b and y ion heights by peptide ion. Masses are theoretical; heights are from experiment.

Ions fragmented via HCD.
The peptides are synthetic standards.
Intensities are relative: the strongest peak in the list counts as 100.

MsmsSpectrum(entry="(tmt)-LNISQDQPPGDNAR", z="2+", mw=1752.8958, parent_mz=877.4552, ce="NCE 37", msms=[(175.119, 33.0, "y1"), (246.156, 9.0, "y2"), (343.254, 47.0, "b1"), (360.199, 100.0, "y3"), (457.297, 80.0, "b2"), (475.226, 5.0, "y4"), (532.247, 5.0, "y5"), (570.381, 36.0, "b3"), (629.300, 17.0, "y6"), (657.413, 21.0, "b4"), (726.353, 62.0, "y7"), (785.472, 13.0, "b5"), (854.411, 74.0, "y8"), (900.499, 79.0, "b6"), (969.438, 8.0, "y9"), (1028.557, 32.0, "b7"), (1097.497, 5.0, "y10"), (1125.610, 2.0, "b8"), (1184.529, 18.0, "y11"), (1297.613, 6.0, "y12"), (1411.656, 12.0, "y13")])

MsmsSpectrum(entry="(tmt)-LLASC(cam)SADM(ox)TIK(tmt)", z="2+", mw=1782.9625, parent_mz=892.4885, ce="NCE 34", msms=[(343.254, 100.0, "b1"), (376.276, 90.5, "y1"), (456.338, 76.2, "b2"), (489.360, 38.1, "y2"), (527.375, 52.4, "b3"), (590.407, 19.0, "y3"), (614.407, 23.8, "b4"), (737.443, 14.3, "y4"), (774.438, 14.3, "b5"), (852.470, 4.8, "y5"), (861.470, 14.3, "b6"), (932.507, 9.5, "b7"), (1047.534, 33.3, "b8")])

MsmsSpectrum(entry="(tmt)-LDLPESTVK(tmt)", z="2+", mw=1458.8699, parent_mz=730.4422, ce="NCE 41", msms=[(343.254, 14.0, "b1"), (376.276, 23.0, "y1"), (458.281, 100.0, "b2"), (475.344, 8.0, "y2"), (571.365, 16.0, "b3"), (576.392, 5.0, "y3"), (663.424, 10.0, "y4"), (668.418, 2.0, "b4"), (792.466, 3.0, "y5"), (797.461, 5.0, "b5"), (884.493, 3.0, "b6"), (889.519, 15.0, "y6"), (985.540, 2.0, "b7"), (1002.603, 3.0, "y7"), (1117.630, 1.0, "y8")])

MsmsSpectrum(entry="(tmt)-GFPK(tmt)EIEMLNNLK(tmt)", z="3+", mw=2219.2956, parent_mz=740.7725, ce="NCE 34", msms=[(287.192, 17.0, "b1"), (376.276, 65.0, "y1"), (434.260, 38.0, "b2"), (444.789, 11.0, "b4²⁺"), (489.360, 27.0, "y2"), (509.310, 59.0, "b5²⁺"), (565.852, 39.0, "b6²⁺"), (603.403, 28.0, "y3"), (630.374, 100.0, "b7²⁺"), (695.894, 67.0, "b8²⁺"), (717.446, 51.0, "y4"), (752.436, 46.0, "b9²⁺"), (809.457, 21.0, "b10²⁺"), (830.530, 17.0, "y5"), (845.502, 2.0, "y10²⁺"), (866.479, 23.0, "b11²⁺"), (894.029, 21.0, "y11²⁺"), (923.021, 11.0, "b12²⁺"), (961.570, 13.0, "y6"), (967.563, 4.0, "y12²⁺"), (1017.613, 2.0, "b5"), (1090.613, 9.0, "y7"), (1130.697, 1.0, "b6"), (1203.697, 4.0, "y8"), (1259.740, 2.0, "b7"), (1332.740, 1.0, "y9")])

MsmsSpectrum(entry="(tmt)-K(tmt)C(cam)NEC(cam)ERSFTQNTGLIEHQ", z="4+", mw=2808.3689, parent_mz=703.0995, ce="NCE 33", msms=[(147.076, 43.8, "y1"), (284.135, 56.2, "y2"), (413.178, 12.5, "y3"), (633.647, 12.5, "b11³⁺"), (696.367, 12.5, "y6"), (705.344, 12.5, "b13³⁺"), (718.363, 18.8, "b7²⁺"), (724.351, 100.0, "b14³⁺"), (762.045, 93.8, "b15³⁺"), (799.740, 37.5, "b16³⁺"), (842.754, 62.5, "b17³⁺"), (1086.022, 25.0, "b14²⁺"), (1142.564, 31.2, "b15²⁺"), (1263.628, 12.5, "b17²⁺")])

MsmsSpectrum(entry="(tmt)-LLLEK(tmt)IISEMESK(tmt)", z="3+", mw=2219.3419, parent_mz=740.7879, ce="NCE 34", msms=[(343.254, 36.0, "b1"), (376.276, 16.0, "y1"), (456.338, 25.0, "b2"), (463.308, 33.0, "y2"), (528.365, 38.0, "b5²⁺"), (569.422, 14.0, "b3"), (584.907, 92.0, "b6²⁺"), (592.350, 22.0, "y3"), (641.449, 100.0, "b7²⁺"), (684.965, 32.0, "b8²⁺"), (698.465, 17.0, "b4"), (723.391, 32.0, "y4"), (749.486, 55.0, "b9²⁺"), (761.949, 31.0, "y9²⁺"), (815.007, 20.0, "b10²⁺"), (826.471, 22.0, "y10²⁺"), (852.433, 12.0, "y5"), (879.528, 26.0, "b11²⁺"), (883.013, 32.0, "y11²⁺"), (923.044, 8.0, "b12²⁺"), (939.465, 37.0, "y6"), (1052.550, 20.0, "y7"), (1165.634, 6.0, "y8")])

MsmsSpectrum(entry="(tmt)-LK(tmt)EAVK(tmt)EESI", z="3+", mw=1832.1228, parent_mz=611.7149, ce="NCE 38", msms=[(132.102, 23.3, "y1"), (219.134, 16.7, "y2"), (343.254, 26.7, "b1"), (350.760, 25.0, "b2²⁺"), (415.281, 100.0, "b3²⁺"), (450.800, 63.3, "b4²⁺"), (500.334, 38.3, "b5²⁺"), (678.963, 10.0, "b6²⁺"), (743.484, 10.0, "b7²⁺"), (745.945, 28.3, "y9²⁺"), (808.005, 8.3, "b8²⁺"), (834.477, 26.7, "y5"), (900.592, 11.7, "b4"), (933.545, 13.3, "y6"), (999.660, 8.3, "b5"), (1004.583, 16.7, "y7"), (1133.625, 10.0, "y8")])

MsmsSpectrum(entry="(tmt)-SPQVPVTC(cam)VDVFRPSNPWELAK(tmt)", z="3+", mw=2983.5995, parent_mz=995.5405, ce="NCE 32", msms=[(317.202, 67.0, "b1"), (376.276, 25.9, "y1"), (447.313, 12.9, "y2"), (486.789, 1.2, "y6²⁺"), (542.314, 27.1, "b3"), (560.397, 16.5, "y3"), (635.853, 2.4, "y9²⁺"), (641.382, 62.4, "b4"), (689.440, 5.9, "y4"), (713.904, 2.4, "y10²⁺"), (738.435, 1.2, "b5"), (787.438, 3.5, "y11²⁺"), (836.972, 57.7, "y12²⁺"), (857.961, 10.6, "b13²⁺"), (875.519, 2.4, "y5"), (894.486, 4.7, "y13²⁺"), (938.551, 3.5, "b7"), (944.020, 3.5, "y14²⁺"), (950.003, 1.2, "b15²⁺"), (972.572, 15.3, "y6"), (1007.025, 7.1, "b16²⁺"), (1024.035, 4.7, "y15²⁺"), (1074.559, 10.6, "y16²⁺"), (1086.615, 2.4, "y7"), (1098.582, 2.4, "b8"), (1124.093, 2.4, "y17²⁺"), (1148.591, 3.5, "b18²⁺"), (1172.620, 100.0, "y18²⁺"), (1197.650, 2.4, "b9"), (1213.112, 9.4, "b19²⁺"), (1222.154, 11.8, "y19²⁺"), (1269.654, 5.9, "b20²⁺"), (1270.699, 20.0, "y9"), (1286.183, 2.4, "y20²⁺"), (1305.173, 8.2, "b21²⁺"), (1312.677, 17.7, "b10"), (1334.710, 57.7, "y21²⁺"), (1411.745, 2.4, "b11"), (1558.814, 2.4, "b12")])

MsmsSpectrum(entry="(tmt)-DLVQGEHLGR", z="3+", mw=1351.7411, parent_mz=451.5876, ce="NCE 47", msms=[(175.119, 25.0, "y1"), (232.140, 16.0, "y2"), (241.645, 5.0, "y4²⁺"), (345.197, 100.0, "b1"), (458.281, 57.0, "b2"), (482.283, 12.0, "y4"), (557.350, 16.0, "b3"), (611.326, 2.0, "y5"), (668.347, 6.0, "y6"), (685.408, 4.0, "b4"), (742.430, 2.0, "b5"), (796.406, 2.0, "y7")])

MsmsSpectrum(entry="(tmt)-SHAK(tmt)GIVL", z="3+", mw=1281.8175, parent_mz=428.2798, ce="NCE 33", msms=[(132.102, 9.1, "y1"), (227.634, 36.4, "b2²⁺"), (231.170, 14.6, "y2"), (263.153, 14.6, "b3²⁺"), (317.202, 3.6, "b1"), (415.289, 1.8, "y6²⁺"), (441.782, 25.5, "b4²⁺"), (454.261, 25.5, "b2"), (470.292, 100.0, "b5²⁺"), (483.819, 1.8, "y7²⁺"), (525.298, 1.8, "b3"), (526.834, 74.6, "b6²⁺"), (576.369, 12.7, "b7²⁺"), (758.534, 1.8, "y5")])